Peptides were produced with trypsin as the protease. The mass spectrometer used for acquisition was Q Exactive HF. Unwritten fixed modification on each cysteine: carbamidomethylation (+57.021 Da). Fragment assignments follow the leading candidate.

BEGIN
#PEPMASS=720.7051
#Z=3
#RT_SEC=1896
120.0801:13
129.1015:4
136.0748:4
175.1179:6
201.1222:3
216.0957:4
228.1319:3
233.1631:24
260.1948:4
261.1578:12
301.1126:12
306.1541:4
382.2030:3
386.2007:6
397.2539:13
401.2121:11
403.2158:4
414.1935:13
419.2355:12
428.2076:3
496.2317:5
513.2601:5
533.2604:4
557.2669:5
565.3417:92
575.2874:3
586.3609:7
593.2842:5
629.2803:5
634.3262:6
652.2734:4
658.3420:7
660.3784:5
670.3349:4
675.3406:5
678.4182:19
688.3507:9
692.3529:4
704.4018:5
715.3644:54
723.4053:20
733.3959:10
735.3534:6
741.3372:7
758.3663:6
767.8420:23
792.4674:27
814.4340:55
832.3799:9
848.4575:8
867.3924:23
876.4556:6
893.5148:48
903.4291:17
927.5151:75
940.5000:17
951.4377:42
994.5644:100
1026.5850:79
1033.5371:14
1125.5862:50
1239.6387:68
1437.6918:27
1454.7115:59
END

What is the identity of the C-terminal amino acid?
Residue: lysine (K).

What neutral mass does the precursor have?
In daltons, 2159.093, from (m/z − 1.00728) × 3.

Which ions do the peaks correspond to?
y9 = 994.56 | y5 = 565.34 | y11 = 1239.64 | y13 = 1454.71 | y10 = 1125.59 | y8 = 893.51 | y7 = 792.47 | y13-17 = 1437.69 | a2 = 233.16 | y6 = 678.42 | y3 = 397.25 | F immonium = 120.08 | internal LPAH = 419.24 | b2 = 261.16 | b4-18 = 401.21 | b7-18 = 688.35 | y12-18^2+ = 675.34 | b6 = 593.28 | internal PAH = 306.15 | y1-18 = 129.10 | y2 = 260.19 | internal SQ = 216.10 | internal SL = 201.12 | b6-18 = 575.29 | internal NL = 228.13

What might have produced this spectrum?
1. IFTGSSLSQNMTTNLPAHIK, 0.99

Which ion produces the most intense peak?
The signal at m/z 994.5644 is annotated y9: the last 9 residues (TTNLPAHIK), charge 1+.